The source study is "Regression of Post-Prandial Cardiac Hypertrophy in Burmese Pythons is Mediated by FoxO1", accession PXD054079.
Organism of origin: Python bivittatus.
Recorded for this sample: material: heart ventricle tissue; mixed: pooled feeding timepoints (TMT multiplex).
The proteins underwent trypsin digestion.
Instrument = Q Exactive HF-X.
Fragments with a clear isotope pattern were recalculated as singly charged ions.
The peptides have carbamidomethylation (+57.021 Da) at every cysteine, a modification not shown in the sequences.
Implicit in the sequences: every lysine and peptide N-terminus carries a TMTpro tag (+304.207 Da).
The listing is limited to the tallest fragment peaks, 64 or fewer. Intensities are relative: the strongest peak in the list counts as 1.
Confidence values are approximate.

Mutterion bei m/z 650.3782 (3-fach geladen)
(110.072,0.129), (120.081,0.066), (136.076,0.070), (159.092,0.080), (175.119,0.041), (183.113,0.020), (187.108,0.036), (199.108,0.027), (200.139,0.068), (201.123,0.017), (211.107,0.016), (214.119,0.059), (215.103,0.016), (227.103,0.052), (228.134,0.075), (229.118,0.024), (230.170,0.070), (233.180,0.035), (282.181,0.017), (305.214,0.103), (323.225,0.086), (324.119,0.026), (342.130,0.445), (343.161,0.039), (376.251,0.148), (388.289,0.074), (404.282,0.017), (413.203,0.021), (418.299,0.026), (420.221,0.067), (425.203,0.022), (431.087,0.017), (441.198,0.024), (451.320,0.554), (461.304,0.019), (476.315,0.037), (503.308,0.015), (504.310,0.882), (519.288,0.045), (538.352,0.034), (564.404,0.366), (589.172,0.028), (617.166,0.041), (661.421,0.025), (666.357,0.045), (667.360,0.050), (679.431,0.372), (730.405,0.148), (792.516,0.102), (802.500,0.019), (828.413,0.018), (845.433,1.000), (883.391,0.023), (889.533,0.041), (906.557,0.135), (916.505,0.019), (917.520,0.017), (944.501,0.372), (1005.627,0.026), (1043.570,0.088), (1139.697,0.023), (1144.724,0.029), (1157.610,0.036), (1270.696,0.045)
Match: AQPEDVVNLDLK
Confidence in the match: 99%
Close rivals: nothing close
Calculated mass: 1948.1126 Da
Precursor error: +0.1 ppm
Protein: Beta-parvin (PARVB, A0A9F2KTT0)
Position in protein: 284-295
Species: Python bivittatus
Measured neutral mass: 1948.113 Da
Stretches of unproven order: P3-E4
Interpreted peaks: 845.433: b5, 504.310: b2, 451.320: y1, 342.130: int. PED, 679.431: y3, 944.501: b6, 564.404: y2, 376.251: b1, 730.405: b4, 906.557: y5, 305.214: whole tag, 792.516: y4, 1043.570: b7, 228.134: int. NL, 200.139: int. NL-CO, 214.119: int. VN, 227.103: int. PE, 1270.696: b9, 889.533: y5-NH3, 343.161: int. NLD, 476.315: a2, 1157.610: b8, 187.108: int. DV-CO, 199.108: int. PE-CO, 1005.627: y6, 324.119: int. PED-H2O, 661.421: y3-H2O, 441.198: int. PEDV, 229.118: int. LD, 916.505: a6, 828.413: b5-NH3, 201.123: int. LD-CO, 215.103: int. DV